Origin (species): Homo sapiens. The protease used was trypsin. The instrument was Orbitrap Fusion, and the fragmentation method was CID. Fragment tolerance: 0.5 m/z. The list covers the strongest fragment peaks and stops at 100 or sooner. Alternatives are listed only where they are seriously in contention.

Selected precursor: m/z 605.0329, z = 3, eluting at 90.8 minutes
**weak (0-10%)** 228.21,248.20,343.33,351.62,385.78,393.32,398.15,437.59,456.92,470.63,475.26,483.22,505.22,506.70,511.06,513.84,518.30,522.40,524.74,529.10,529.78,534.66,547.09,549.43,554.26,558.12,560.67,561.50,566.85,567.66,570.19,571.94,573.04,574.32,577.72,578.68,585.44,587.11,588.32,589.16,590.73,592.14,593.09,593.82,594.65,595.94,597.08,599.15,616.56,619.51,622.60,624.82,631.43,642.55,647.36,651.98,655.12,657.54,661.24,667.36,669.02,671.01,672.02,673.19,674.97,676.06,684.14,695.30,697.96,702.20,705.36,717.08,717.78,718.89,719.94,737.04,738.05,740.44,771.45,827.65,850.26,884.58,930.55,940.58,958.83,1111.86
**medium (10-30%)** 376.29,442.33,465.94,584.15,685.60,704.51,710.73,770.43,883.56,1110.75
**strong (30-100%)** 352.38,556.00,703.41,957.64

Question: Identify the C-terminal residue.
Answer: Lysine, i.e. K.

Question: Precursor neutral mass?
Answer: 1812.077 Da, where the mass equals 3 times (m/z − 1.00728).

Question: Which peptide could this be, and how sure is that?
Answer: (tmt)-AIENLIGK(ac)PTEK(tmt)
Estimated confidence: confident

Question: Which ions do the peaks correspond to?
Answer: 376.29: y1; 703.41: y4; 352.38: y4++; 930.55: y6; 465.94: y6++; 522.40: y7++; 770.43: b5; 883.56: b6; 442.33: b6++; 940.58: b7; 1110.75: b8; 556.00: b8++; 505.22: y2 or y11+++; 710.73: b11-H2O++ or b11-NH3++; 704.51: y4 isotope; 771.45: b5 isotope; 884.58: b6 isotope; 1111.86: b8 isotope

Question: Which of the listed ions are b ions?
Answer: b5, b6, b7 and b8.

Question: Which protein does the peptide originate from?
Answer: Remodeling and spacing factor 1 (RSF1, Q96T23), residues 1379 to 1390.